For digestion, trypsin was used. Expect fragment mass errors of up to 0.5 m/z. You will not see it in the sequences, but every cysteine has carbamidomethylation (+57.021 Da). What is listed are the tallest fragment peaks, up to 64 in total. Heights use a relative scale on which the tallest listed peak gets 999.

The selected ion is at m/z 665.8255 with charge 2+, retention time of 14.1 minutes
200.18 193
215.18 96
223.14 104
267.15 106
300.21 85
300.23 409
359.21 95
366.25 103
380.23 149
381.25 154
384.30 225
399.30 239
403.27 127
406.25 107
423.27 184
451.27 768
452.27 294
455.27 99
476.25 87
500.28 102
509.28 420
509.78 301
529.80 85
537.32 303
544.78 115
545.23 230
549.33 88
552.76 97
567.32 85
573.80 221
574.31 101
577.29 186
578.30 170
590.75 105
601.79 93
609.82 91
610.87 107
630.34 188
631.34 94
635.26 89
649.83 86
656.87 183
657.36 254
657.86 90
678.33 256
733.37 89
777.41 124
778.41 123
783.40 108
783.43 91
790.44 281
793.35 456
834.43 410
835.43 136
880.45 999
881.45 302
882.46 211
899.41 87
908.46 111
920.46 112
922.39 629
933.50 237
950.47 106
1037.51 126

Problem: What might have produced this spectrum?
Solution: ALEHPSEWSFK (confident)

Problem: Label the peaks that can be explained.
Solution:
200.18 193 none
215.18 96 none
223.14 104 none
267.15 106 none
300.21 85 none
300.23 409 none
359.21 95 none
366.25 103 none
380.23 149 none
381.25 154 y3
384.30 225 none
399.30 239 none
403.27 127 none
406.25 107 none
423.27 184 a4
451.27 768 b4
452.27 294 b4 iso1
455.27 99 none
476.25 87 none
500.28 102 none
509.28 420 y8++
509.78 301 none
529.80 85 none
537.32 303 none
544.78 115 none
545.23 230 none
549.33 88 y4-H2O
552.76 97 none
567.32 85 y4
573.80 221 y9++
574.31 101 none
577.29 186 none
578.30 170 none
590.75 105 none
601.79 93 none
609.82 91 none
610.87 107 none
630.34 188 y10++
631.34 94 none
635.26 89 b6
649.83 86 none
656.87 183 parent-H2O++
657.36 254 none
657.86 90 none
678.33 256 y5-H2O
733.37 89 none
777.41 124 none
778.41 123 none
783.40 108 y6
783.43 91 none
790.44 281 none
793.35 456 none
834.43 410 none
835.43 136 none
880.45 999 y7
881.45 302 y7 iso1
882.46 211 none
899.41 87 none
908.46 111 none
920.46 112 none
922.39 629 none
933.50 237 none
950.47 106 b8
1037.51 126 b9

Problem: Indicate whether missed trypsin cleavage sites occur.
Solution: The peptide contains none.

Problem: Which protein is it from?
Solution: TATA-binding protein-associated factor MOT1 (MOT1, P32333), residues 534 to 544.

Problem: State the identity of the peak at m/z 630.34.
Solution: m/z 630.34 is y10++: the last 10 residues (LEHPSEWSFK), charge 2+.